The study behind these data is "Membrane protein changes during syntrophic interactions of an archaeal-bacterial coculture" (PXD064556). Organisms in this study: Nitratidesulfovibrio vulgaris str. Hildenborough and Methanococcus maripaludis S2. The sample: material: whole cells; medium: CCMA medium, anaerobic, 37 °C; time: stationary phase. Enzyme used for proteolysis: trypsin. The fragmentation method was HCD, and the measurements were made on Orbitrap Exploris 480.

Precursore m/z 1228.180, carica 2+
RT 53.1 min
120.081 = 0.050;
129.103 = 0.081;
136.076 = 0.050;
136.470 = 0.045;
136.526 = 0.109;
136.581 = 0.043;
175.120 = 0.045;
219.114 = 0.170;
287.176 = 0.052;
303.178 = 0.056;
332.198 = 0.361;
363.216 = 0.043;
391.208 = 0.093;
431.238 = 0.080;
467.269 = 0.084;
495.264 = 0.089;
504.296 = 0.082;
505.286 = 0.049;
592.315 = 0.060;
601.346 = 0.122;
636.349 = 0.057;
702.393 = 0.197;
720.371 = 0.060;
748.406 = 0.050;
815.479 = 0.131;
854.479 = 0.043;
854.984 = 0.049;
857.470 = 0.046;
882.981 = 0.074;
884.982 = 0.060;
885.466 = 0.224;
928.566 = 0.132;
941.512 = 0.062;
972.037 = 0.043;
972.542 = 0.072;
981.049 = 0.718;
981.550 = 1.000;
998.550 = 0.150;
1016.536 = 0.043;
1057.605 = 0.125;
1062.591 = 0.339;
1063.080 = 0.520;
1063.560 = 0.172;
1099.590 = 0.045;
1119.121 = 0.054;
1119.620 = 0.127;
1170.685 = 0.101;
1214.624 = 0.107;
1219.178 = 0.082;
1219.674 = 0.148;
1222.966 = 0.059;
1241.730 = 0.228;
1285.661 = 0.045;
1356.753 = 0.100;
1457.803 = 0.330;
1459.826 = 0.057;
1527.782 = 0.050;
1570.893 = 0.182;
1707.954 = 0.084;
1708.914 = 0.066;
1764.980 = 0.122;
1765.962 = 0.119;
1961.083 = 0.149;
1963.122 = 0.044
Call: FAIYPVGHITDALELLTGLQAGR
Estimated confidence: very strong
Mods: none
Molecular formula: C113H179N29O32
Monoisotopic mass: 2454.3271 Da
Cleavages seen: 19 of 22
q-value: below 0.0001
Organism: Nitratidesulfovibrio vulgaris
Residues the ladder does not order: F1-A2, G18-L19, A21-G22
Assignments: 175.120 is y1 | 303.178 is y3 | 431.238 is y4 | 601.346 is y6 | 702.393 is y7 | 815.479 is y8 | 928.566 is y9 | 1057.605 is y10 | 1170.685 is y11 | 1241.730 is y12 | 1356.753 is y13 | 1457.803 is y14 | 1570.893 is y15 | 1707.954 is y16 | 854.479 is y16^2+ | 1764.980 is y17 | 882.981 is y17^2+ | 1961.083 is y19 | 981.049 is y19^2+ | 1062.591 is y20^2+ | 1119.121 is y21^2+ | 219.114 is b2 | 332.198 is b3 | 495.264 is b4 | 592.315 is b5 | 748.406 is b7 | 885.466 is b8 | 998.550 is b9 | 1099.590 is b10 | 1214.624 is b11 | 1285.661 is b12 | 1527.782 is b14 | 972.037 is y19-H2O^2+ | 972.542 is y19-NH3^2+ | 467.269 is a4 | 857.470 is a8 | 1219.178 is prec-H2O^2+ | 1219.674 is prec-NH3^2+ | 391.208 is internal-PVGH | 504.296 is internal-PVGHI | 120.081 is immonium F | 136.076 is immonium Y | 854.984 is y16^2+ M+1 | 981.550 is y19^2+ M+1 | 1119.620 is y21^2+ M+1